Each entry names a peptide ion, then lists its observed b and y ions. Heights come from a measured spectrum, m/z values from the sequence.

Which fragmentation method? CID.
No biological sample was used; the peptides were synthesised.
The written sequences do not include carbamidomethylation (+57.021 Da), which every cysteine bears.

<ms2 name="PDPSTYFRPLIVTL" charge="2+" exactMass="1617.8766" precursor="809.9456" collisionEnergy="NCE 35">
<Mz>233.150 310.140 332.218 397.172 445.302 479.808 482.730 498.219 531.256 561.340 587.798 611.863 644.340 655.439 661.283 693.874 703.906 744.398 761.419 958.608 964.452 1121.672 1174.589 1222.719 1287.673 1309.751 1386.742 1406.804</Mz>
<rel>20 10 40 20 10 40 80 40 20 20 300 60 260 130 110 860 1000 850 30 180 230 130 200 80 230 20 110 160</rel>
<ion>"y2" "b3" "y3" "b4" "y4" "y8++" "b8++" "b5" "b9++" "y9++" "b10++" "y10++" "b11++" "y6" "b6" "b12++" "y12++" "b13++" "y13++" "y8" "b8" "y9" "b10" "y10" "b11" "y11" "b12" "y12"</ion>
</ms2>

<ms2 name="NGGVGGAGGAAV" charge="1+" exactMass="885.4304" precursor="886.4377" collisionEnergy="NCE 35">
<Mz>317.182 328.162 385.183 442.204 445.241 502.262 513.242 559.283 570.263 627.284 658.352 698.322 715.373 769.359 772.395</Mz>
<rel>28 14 56 111 28 125 97 486 42 125 111 625 250 1000 222</rel>
<ion>"y4" "b4" "b5" "b6" "y6" "y7" "b7" "y8" "b8" "b9" "y9" "b10" "y10" "b11" "y11"</ion>
</ms2>

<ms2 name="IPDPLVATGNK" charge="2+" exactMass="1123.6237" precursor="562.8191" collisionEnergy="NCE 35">
<Mz>211.144 318.177 326.171 400.237 419.225 423.224 457.751 490.262 506.277 536.308 589.330 635.376 702.414 706.413 799.467 914.494 978.525 1011.547</Mz>
<rel>30 20 130 100 40 20 60 110 1000 20 60 40 30 20 480 210 10 110</rel>
<ion>"b2" "y3" "b3" "y8++" "y4" "b4" "y9++" "y5" "y10++" "b5" "y6" "b6" "y7" "b7" "y8" "y9" "b10" "y10"</ion>
</ms2>

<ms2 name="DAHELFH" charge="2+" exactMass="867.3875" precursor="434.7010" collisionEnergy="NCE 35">
<Mz>156.077 303.145 324.130 341.669 377.188 416.229 453.173 545.272 566.257 682.331 713.325</Mz>
<rel>180 50 100 1000 310 70 60 170 70 50 180</rel>
<ion>"y1" "y2" "b3" "y5++" "y6++" "y3" "b4" "y4" "b5" "y5" "b6"</ion>
</ms2>

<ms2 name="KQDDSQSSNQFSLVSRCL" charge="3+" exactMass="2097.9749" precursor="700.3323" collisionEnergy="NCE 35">
<Mz>244.111 268.136 292.133 372.188 417.729 438.688 448.234 487.215 491.263 535.266 555.292 559.739 574.247 612.314 633.273 634.334 655.830 676.789 733.331 747.418 763.375 782.866 789.337 806.891 826.382 834.450 876.369 904.432 921.918 981.519 984.447 985.947 990.412 1118.471 1265.539</Mz>
<rel>10 20 120 20 10 20 170 40 60 520 50 160 40 50 250 550 120 140 220 140 10 460 90 20 210 250 30 1000 20 110 430 300 20 30 10</rel>
<ion>"b4++" "y4++" "y2" "b3" "y7++" "b8++" "y3" "b4" "y8++" "y4" "y9++" "b10++" "b5" "y10++" "b11++" "y5" "y11++" "b12++" "b13++" "y6" "y13++" "b14++" "b7" "y14++" "b15++" "y7" "b8" "b16++" "y16++" "y8" "b17++" "y17++" "b9" "b10" "b11"</ion>
</ms2>

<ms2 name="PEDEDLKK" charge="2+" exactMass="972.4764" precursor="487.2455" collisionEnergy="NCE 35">
<Mz>147.113 227.103 275.208 316.684 342.130 374.198 388.292 414.193 438.719 471.172 503.319 586.199 632.361 699.283 747.388 827.378 876.431</Mz>
<rel>150 300 90 10 240 90 550 20 30 150 70 760 190 180 1000 460 190</rel>
<ion>"y1" "b2" "y2" "y5++" "b3" "y6++" "y3" "b7++" "y7++" "b4" "y4" "b5" "y5" "b6" "y6" "b7" "y7"</ion>
</ms2>

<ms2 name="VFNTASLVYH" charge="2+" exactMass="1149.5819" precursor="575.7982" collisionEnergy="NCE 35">
<Mz>247.144 319.140 345.184 361.187 395.708 418.208 452.730 462.235 526.264 531.293 533.272 618.325 620.304 689.362 733.388 790.409 832.456 904.452 995.520 1051.521</Mz>
<rel>330 170 10 120 10 260 120 270 90 220 470 980 50 450 90 300 70 1000 20 40</rel>
<ion>"b2" "y2" "y6++" "b3" "y7++" "y3" "y8++" "b4" "y9++" "y4" "b5" "y5" "b6" "y6" "b7" "y7" "b8" "y8" "b9" "y9"</ion>
</ms2>

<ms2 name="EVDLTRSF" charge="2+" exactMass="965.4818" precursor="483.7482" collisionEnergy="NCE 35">
<Mz>166.086 229.118 253.118 312.179 344.145 369.693 401.209 409.219 419.227 457.229 510.267 558.277 623.351 714.378 738.378 801.410</Mz>
<rel>220 90 240 20 30 110 140 460 10 150 1000 20 110 60 330 280</rel>
<ion>"y1" "b2" "y2" "y5++" "b3" "y6++" "b7++" "y3" "y7++" "b4" "y4" "b5" "y5" "b6" "y6" "b7"</ion>
</ms2>

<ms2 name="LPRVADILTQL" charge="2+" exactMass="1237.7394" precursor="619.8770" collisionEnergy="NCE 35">
<Mz>260.160 326.692 361.208 367.245 383.235 439.777 466.314 474.292 490.300 537.351 554.330 563.335 587.376 652.378 702.403 765.462 872.509 878.546 979.594 1107.652</Mz>
<rel>170 20 260 30 30 80 30 190 160 170 1000 60 60 180 20 500 10 900 550 30</rel>
<ion>"y2" "b6++" "y3" "b3" "b7++" "b8++" "b4" "y4" "b9++" "b5" "b10++" "y10++" "y5" "b6" "y6" "b7" "y8" "b8" "b9" "b10"</ion>
</ms2>